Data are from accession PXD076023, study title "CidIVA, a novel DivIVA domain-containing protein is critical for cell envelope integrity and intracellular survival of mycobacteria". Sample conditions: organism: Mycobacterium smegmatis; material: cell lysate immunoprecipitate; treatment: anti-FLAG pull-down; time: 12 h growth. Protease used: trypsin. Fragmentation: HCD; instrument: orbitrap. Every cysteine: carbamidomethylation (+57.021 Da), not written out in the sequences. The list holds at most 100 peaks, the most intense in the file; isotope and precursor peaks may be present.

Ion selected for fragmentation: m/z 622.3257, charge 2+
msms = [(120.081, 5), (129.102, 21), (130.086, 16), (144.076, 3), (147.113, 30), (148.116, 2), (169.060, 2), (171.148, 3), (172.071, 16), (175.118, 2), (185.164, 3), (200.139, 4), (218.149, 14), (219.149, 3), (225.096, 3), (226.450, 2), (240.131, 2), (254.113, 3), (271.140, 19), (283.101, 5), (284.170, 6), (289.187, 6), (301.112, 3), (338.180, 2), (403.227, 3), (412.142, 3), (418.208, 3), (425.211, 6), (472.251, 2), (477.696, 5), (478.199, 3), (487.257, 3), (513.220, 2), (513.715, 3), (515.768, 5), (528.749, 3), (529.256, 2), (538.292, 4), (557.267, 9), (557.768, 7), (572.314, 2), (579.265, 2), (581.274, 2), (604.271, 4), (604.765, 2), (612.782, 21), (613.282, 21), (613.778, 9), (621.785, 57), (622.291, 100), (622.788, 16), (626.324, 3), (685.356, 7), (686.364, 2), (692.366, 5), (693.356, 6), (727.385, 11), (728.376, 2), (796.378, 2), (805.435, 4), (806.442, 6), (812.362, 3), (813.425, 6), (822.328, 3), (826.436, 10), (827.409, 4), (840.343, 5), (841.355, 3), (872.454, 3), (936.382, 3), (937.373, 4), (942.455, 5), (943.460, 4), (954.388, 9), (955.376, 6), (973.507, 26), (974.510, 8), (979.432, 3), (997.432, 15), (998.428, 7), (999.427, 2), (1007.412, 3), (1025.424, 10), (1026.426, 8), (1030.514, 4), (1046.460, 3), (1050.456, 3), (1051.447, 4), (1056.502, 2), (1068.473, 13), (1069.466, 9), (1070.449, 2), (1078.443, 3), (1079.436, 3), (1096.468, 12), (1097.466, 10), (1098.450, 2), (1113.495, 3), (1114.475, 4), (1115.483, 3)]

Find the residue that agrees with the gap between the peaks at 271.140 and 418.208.
Observed difference: 147.068. Matching residue: phenylalanine (F). Residue mass: 147.068.

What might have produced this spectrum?
NGVFVTNVEHK
Chance of being right: 99%
Not ruled out: n/a

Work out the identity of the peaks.
y1 147.113, y2 284.170, y5 626.324, y7 826.436, y8 973.507, y8^2+ 487.257, b2 172.071, b3 271.140, b4 418.208, y1-18 129.102, y1-17 130.086, b3-17 254.113, b8-18 813.425, a2 144.076, imm(F) 120.081, y1 iso1 148.116, y8 iso1 974.510

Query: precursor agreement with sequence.
Calc. m/z 622.3251, error +0.9 ppm.

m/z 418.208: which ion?
mz=418.208; ion=b4; description=the first 4 residues (NGVF), charge 1+